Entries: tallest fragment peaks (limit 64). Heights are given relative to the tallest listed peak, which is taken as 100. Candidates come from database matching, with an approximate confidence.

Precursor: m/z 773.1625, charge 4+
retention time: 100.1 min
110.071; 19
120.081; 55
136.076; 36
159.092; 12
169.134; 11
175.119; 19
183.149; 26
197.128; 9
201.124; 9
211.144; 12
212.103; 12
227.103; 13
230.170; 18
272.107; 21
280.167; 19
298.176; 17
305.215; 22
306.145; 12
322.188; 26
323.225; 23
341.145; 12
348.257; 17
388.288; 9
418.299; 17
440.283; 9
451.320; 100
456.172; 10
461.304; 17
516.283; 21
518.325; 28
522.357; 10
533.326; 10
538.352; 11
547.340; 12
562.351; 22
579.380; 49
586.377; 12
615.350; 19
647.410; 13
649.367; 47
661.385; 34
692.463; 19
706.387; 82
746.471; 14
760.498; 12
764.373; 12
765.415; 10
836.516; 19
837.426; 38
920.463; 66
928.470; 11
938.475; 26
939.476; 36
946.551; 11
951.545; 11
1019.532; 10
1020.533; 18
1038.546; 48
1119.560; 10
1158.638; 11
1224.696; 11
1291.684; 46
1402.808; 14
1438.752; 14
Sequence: [TMTpro]-GVGMGMTVPISFAVFPNEDGSLQK[TMTpro]
Estimated confidence: 99%
Modifications: a TMTpro tag on the N-terminus and a TMTpro tag on K24
Calculated monoisotopic mass: 3088.6223 Da
Explained intensity: 61%
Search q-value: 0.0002
From protein: Heme-binding protein 1 (Hebp1, A0A9K3Y6Z3)
Residues the ladder does not order: G1-V2, V8-V14, P16-E18, G20-S21
Peak assignments: 451.320: y1, 579.380: y2, 692.463: y3, 836.516: y5, 951.545: y6, 1291.684: y9, 1438.752: y10, 461.304: b2, 518.325: b3, 649.367: b4, 706.387: b5, 837.426: b6, 938.475: b7, 562.351: y2-NH3, 920.463: b7-H2O, 1019.532: b8-H2O, 169.134: VP-CO internal, 183.149: PI-CO internal, 197.128: VP internal, 201.124: TV internal, 211.144: PI internal, 212.103: PN internal, 280.167: TVP-H2O internal, 298.176: TVP internal, 306.145: SFA internal, 341.145: PNE internal, 456.172: PNED internal, 516.283: PISFA internal, 615.350: PISFAV internal, 120.081: immonium F, 305.215: tag ion

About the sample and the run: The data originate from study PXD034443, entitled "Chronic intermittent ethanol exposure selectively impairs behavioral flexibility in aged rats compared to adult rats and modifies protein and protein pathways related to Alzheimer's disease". The sample originates from Rattus norvegicus. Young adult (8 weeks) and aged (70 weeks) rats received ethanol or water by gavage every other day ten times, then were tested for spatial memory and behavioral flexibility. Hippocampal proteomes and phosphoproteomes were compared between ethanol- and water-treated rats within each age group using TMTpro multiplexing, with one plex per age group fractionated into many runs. Sample details: material: hippocampus; time: young adult (8 weeks old at start); tmt mix: ethanol gavage and water gavage rats; fraction: 14. For digestion, trypsin was used. Mass spectrometer: Q Exactive HF.